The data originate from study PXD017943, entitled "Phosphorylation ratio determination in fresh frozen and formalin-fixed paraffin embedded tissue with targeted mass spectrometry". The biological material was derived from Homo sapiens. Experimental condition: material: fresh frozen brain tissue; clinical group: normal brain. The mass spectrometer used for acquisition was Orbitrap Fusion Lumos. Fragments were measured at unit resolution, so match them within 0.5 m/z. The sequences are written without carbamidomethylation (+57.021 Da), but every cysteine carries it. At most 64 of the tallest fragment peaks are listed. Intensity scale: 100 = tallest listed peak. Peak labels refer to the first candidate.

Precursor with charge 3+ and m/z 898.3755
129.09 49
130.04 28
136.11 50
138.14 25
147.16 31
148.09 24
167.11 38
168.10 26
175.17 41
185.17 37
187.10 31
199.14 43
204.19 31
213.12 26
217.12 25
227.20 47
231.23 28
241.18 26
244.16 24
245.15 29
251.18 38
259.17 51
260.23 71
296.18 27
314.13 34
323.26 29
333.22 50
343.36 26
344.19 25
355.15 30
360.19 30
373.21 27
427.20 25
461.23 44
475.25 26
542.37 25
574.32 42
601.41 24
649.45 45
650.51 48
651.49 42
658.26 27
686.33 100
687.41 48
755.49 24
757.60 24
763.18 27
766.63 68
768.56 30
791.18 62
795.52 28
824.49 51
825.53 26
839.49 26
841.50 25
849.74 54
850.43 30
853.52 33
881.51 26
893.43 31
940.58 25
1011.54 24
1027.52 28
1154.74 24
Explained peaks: -
Peptide call: no peptide assigned
Measured neutral mass: 2692.105 Da